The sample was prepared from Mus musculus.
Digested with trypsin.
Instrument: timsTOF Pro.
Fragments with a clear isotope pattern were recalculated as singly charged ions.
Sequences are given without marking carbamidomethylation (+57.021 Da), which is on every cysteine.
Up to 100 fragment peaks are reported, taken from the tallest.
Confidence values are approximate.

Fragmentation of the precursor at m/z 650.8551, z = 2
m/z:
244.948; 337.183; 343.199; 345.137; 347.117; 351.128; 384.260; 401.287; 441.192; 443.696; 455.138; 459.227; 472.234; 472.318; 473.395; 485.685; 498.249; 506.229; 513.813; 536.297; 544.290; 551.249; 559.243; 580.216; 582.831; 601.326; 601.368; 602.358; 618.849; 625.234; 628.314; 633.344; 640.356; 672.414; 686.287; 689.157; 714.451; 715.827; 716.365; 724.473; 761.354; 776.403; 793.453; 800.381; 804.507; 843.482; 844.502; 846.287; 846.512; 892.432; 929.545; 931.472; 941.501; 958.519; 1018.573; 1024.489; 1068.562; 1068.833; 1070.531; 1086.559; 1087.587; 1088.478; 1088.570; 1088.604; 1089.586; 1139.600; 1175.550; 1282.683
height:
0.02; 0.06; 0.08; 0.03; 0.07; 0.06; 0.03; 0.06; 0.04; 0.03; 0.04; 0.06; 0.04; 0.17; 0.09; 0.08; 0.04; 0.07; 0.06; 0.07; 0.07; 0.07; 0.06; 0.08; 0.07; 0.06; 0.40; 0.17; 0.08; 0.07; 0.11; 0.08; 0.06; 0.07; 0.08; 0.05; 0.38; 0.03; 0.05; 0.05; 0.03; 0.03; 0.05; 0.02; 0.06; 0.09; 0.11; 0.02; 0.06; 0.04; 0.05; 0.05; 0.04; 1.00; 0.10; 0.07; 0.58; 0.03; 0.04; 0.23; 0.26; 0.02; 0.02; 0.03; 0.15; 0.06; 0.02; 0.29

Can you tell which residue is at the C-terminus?
Arginine (R).

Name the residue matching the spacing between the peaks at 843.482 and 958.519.
The observed gap, 115.037, agrees with the residue mass of aspartate (D), 115.027.

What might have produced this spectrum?
TLQDEIEAILR [99%]

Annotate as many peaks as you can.
958.52 y8 | 1068.56 y9-H2O | 601.37 y5 | 714.45 y6 | 1086.56 y9 | 472.32 y4 | 843.48 y7 | 343.20 b3 | 401.29 y3 | 441.19 b4-NH3 | 941.50 y8-NH3 | 384.26 y3-NH3

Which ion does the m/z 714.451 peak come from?
The peak at m/z 714.451 belongs to y6, i.e. the last 6 residues (IEAILR), charge 1+.

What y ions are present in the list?
y3, y4, y5, y6, y7, y8 and y9.

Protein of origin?
Methionine synthase (Mtr, A6H5Y3), residues 4 to 14.

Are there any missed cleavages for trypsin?
None were missed.